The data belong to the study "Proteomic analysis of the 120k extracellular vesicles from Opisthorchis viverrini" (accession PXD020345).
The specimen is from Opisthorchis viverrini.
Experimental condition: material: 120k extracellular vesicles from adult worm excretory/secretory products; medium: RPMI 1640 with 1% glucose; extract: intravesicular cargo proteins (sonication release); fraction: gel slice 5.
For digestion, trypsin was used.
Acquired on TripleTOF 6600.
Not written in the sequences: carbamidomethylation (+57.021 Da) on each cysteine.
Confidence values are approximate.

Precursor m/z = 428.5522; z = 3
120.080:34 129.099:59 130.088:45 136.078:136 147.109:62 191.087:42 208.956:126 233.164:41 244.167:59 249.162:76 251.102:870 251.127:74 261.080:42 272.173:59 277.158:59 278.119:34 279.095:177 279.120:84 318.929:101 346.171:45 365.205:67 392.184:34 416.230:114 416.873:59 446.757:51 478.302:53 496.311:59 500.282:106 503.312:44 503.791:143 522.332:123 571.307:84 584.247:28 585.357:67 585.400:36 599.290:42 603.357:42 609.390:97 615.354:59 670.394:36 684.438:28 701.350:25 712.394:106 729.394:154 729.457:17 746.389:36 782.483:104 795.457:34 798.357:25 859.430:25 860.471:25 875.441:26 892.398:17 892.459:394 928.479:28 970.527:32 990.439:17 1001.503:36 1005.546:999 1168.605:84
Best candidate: DYLYNHALFK (prob. 0.99)
Modifications: none
Formula: C62H86N14O16
Mass error: +0.1 ppm
Backbone bonds with an ion: 8 of 9
Measured neutral mass: 1282.635 Da
Residues the ladder does not order: A7-L8
Identified fragments:
* 147.109 = y1
* 478.302 = y4
* 615.354 = y5
* 729.394 = y6
* 365.205 = y6++
* 892.459 = y7
* 1005.546 = y8
* 1168.605 = y9
* 279.095 = b2
* 392.184 = b3
* 990.439 = b8
* 129.099 = y1-H2O
* 130.088 = y1-NH3
* 277.158 = y2-NH3
* 712.394 = y6-NH3
* 875.441 = y7-NH3
* 261.080 = b2-H2O
* 251.102 = a2
* 120.080 = F immonium
* 136.078 = Y immonium